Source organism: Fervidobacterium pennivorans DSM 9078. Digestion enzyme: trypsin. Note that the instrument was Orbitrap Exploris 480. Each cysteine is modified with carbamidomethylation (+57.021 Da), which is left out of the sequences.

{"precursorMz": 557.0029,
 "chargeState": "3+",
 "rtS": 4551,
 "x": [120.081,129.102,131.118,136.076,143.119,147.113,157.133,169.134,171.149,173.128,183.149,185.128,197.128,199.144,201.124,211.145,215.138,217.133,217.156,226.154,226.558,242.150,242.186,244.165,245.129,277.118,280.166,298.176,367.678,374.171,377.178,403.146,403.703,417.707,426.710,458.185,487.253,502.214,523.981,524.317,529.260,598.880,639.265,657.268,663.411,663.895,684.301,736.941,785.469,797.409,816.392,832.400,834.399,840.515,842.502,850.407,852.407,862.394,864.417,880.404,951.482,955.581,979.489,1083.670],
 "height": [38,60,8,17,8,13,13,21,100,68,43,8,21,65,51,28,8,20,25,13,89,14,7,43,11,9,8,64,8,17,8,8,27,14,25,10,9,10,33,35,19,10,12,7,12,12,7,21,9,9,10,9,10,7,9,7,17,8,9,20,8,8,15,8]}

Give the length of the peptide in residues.
14 amino acid residues.

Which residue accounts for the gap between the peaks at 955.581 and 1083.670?
The separation is 128.089, consistent with lysine (K) at residue mass 128.095.

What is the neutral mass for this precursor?
Neutral mass: 1667.987 Da; formula: (m/z − 1.00728) × 3.

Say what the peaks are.
147.113 is y(1) +K | 244.165 is y(2) +P | 842.502 is y(7) | 955.581 is y(8) +I | 1083.670 is y(9) +K | 598.880 is y(10)^2 +I | 663.411 is y(11)^2 +E | 736.941 is y(12)^2 +F | 785.469 is y(13)^2 +P | 523.981 is y(13)^3 | 197.128 is b(2) +VP | 129.102 is y(1)-H2O | 226.154 is y(2)-H2O | 169.134 is a(2) | 120.081 is F immonium | 524.317 is y(13)^3 iso1

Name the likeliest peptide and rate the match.
VPFEIKIDELKLPK
Match confidence: 0.99